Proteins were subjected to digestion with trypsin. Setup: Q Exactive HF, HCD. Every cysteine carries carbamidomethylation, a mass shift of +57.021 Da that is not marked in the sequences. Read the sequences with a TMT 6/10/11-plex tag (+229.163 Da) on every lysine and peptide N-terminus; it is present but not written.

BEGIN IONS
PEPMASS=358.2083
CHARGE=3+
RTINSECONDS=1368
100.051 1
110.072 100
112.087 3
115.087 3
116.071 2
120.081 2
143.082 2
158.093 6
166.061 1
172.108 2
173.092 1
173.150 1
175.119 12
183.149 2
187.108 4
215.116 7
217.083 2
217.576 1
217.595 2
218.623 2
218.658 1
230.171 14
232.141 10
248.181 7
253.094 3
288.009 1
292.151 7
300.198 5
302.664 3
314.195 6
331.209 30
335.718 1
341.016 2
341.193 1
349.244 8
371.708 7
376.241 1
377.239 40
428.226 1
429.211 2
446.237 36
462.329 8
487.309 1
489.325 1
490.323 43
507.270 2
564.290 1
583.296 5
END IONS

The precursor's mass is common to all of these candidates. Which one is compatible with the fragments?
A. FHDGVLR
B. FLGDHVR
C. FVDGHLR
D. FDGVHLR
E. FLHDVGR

It's E: FLHDVGR.

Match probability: 0.99
Annotated peaks:
| m/z | ion |
|---|---|
| 175.119 | y1 |
| 232.141 | y2 |
| 331.209 | y3 |
| 446.237 | y4 |
| 583.296 | y5 |
| 292.151 | y5²⁺ |
| 377.239 | b1 |
| 490.323 | b2 |
| 314.195 | b3²⁺ |
| 371.708 | b4²⁺ |
| 158.093 | y1-NH3 |
| 215.116 | y2-NH3 |
| 428.226 | y4-H2O |
| 429.211 | y4-NH3 |
| 349.244 | a1 |
| 462.329 | a2 |
| 253.094 | int. HD |
| 110.072 | immonium H |
| 112.087 | immonium R-NH3 |
| 120.081 | immonium F |
| 230.171 | whole tag |